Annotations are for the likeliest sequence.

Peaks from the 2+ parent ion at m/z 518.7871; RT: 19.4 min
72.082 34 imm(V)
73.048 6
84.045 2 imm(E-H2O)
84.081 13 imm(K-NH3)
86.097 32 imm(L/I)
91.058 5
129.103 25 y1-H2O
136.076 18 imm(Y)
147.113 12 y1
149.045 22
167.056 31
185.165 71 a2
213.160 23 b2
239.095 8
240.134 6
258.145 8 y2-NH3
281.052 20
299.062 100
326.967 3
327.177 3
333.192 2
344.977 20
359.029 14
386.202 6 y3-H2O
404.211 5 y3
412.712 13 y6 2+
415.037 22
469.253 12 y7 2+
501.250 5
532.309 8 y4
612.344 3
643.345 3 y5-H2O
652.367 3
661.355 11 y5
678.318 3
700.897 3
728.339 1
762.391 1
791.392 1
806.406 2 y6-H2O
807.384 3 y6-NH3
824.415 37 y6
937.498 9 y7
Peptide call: VLYEKEQK [confident, 99%]
Chemical formula: C47H77N11O15 | Precursor mass error: -0.4 ppm | Explained intensity: 55% | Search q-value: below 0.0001 | Source protein: Cleavage and polyadenylation specificity factor subunit 1 (Cpsf1, Q9EPU4) | Protein positions: 1160-1167 | Residues whose order the peaks leave open: E6-Q7

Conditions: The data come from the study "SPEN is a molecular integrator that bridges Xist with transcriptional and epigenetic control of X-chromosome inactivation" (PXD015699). Sample source (organism): Mus musculus. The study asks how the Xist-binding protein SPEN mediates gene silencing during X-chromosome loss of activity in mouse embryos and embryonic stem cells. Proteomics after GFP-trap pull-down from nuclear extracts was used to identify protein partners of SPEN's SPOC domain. The enzyme used for digestion was trypsin. Mass spectrometer Q Exactive HF-X, fragmentation HCD.